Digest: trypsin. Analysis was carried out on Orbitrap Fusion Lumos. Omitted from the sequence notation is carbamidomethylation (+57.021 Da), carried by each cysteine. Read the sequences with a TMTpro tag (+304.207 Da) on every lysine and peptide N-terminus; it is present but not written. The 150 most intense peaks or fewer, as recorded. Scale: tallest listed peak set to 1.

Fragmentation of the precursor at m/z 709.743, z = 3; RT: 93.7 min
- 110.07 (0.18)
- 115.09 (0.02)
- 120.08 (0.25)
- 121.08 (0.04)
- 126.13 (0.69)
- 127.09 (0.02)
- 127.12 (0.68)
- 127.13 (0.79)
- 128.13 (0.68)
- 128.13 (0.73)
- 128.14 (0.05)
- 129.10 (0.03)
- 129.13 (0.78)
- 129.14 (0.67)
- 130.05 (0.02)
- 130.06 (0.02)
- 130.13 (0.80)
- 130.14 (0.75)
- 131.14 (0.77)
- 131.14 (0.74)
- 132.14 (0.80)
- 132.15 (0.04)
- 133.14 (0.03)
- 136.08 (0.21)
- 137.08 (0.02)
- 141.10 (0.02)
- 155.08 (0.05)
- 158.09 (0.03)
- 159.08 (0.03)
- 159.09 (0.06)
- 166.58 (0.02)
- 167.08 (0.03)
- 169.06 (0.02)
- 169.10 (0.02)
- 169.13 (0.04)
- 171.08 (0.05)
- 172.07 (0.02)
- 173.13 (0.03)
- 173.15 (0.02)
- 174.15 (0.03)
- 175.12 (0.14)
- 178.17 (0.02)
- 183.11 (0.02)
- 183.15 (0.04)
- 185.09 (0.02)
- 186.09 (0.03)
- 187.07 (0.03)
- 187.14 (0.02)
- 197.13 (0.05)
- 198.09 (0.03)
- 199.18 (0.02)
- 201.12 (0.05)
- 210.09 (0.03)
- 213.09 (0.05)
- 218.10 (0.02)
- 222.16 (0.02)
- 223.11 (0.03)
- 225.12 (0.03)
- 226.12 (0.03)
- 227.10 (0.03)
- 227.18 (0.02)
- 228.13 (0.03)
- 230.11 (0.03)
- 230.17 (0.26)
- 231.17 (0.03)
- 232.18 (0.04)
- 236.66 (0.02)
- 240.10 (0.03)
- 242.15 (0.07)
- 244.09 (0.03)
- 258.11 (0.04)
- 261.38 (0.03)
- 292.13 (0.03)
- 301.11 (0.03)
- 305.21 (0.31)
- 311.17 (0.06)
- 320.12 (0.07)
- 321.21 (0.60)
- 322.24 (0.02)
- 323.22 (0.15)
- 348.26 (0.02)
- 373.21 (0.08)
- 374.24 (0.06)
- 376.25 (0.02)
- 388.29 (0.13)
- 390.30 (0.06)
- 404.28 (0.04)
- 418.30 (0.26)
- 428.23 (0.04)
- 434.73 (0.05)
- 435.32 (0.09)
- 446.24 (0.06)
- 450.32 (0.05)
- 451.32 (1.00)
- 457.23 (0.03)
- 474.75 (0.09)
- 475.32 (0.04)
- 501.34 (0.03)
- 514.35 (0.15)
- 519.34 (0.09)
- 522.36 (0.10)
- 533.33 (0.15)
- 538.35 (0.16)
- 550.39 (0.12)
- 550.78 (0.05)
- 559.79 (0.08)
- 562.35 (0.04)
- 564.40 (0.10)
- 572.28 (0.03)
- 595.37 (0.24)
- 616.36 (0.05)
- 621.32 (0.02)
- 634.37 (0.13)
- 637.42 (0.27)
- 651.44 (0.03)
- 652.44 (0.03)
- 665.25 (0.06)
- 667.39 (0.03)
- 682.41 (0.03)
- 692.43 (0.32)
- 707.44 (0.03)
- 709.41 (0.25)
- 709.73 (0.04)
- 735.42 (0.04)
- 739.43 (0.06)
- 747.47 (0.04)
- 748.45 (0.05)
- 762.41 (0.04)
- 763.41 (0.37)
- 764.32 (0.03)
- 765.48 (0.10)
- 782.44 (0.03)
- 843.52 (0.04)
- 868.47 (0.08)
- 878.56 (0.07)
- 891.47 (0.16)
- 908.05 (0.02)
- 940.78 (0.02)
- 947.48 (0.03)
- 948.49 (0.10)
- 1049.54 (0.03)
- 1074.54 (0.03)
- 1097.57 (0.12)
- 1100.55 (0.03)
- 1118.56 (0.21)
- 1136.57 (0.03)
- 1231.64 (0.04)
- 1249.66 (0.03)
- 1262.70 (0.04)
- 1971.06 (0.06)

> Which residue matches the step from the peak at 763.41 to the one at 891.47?
The interval measures 128.06 and matches glutamine (Q), residue mass 128.06.

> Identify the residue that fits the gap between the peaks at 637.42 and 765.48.
Taking the difference yields 128.06, in agreement with glutamine (Q), residue mass 128.06.

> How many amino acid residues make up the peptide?
It contains 14 residues.

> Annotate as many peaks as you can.
451.32  y1
550.39  y2
637.42  y3
765.48  y4
878.56  y5
418.30  b1
533.33  b2
634.37  b3
763.41  b4
891.47  b5
948.49  b6
1049.54  b7
1136.57  b8
1249.66  b9
747.47  y4-H2O
748.45  y4-NH3
374.24  y4-H2O++
616.36  b3-H2O
1118.56  b8-H2O
1231.64  b9-H2O
390.30  a1
735.42  a4
305.21  intact tag
126.13  reporter ion
127.12  reporter ion
127.13  reporter ion
128.13  reporter ion
128.13  reporter ion
128.14  reporter ion
129.13  reporter ion
129.14  reporter ion
130.13  reporter ion
130.14  reporter ion
131.14  reporter ion
131.14  reporter ion
132.14  reporter ion
132.15  reporter ion
133.14  reporter ion

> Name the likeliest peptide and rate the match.
IDTEQGTSILQSVK
Match confidence: confident, 99%